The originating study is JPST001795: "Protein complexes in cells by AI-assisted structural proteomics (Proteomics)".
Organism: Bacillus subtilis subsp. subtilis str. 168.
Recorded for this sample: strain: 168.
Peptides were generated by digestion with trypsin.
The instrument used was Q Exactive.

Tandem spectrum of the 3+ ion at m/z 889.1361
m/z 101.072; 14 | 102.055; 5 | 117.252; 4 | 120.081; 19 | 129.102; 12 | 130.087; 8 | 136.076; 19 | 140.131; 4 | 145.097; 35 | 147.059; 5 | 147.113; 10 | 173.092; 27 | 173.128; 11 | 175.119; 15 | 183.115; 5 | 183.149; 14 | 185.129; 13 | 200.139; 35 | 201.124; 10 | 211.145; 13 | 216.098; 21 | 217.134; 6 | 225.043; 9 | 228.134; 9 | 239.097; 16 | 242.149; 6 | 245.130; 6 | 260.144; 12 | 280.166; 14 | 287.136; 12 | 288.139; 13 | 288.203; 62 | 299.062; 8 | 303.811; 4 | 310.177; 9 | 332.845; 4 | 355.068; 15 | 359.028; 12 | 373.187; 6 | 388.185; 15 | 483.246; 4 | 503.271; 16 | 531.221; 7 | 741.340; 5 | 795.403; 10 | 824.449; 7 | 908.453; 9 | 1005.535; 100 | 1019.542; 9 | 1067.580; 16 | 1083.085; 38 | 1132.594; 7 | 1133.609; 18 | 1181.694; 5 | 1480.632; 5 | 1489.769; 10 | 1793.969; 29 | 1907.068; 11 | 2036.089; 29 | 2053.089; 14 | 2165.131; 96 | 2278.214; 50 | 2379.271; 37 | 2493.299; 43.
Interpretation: TANTLEELFRPFQIPIYQTDIR 99%
Modified residues: none
Chemical formula: C122H189N31O36
Calculated monoisotopic mass: 2664.3912 Da
Error: -1.8 ppm
Intensity explained: 68%
Bond coverage: 11 of 21
Organism: Bacillus subtilis
Residues whose order the peaks leave open: T1-A2, F9-I14, P15-I16, Y17-D20
Peak annotations: immonium Q 101.072 | immonium E 102.055 | immonium F 120.081 | immonium Y 136.076 | a2 145.097 | b2 173.092 | y1 175.119 | internal IP-CO 183.149 | internal IP 211.145 | internal NT 216.098 | internal PF-CO 217.134 | internal QI 242.149 | internal PF 245.130 | b3 287.136 | y2 288.203 | internal PFQ 373.187 | b4 388.185 | y8++ 503.271 | b7-H2O 741.340 | y6 795.403 | y8 1005.535 | y17++ 1083.085 | y14 1793.969 | y15 1907.068 | y16 2036.089 | y17 2165.131 | y18 2278.214 | y19 2379.271 | y20 2493.299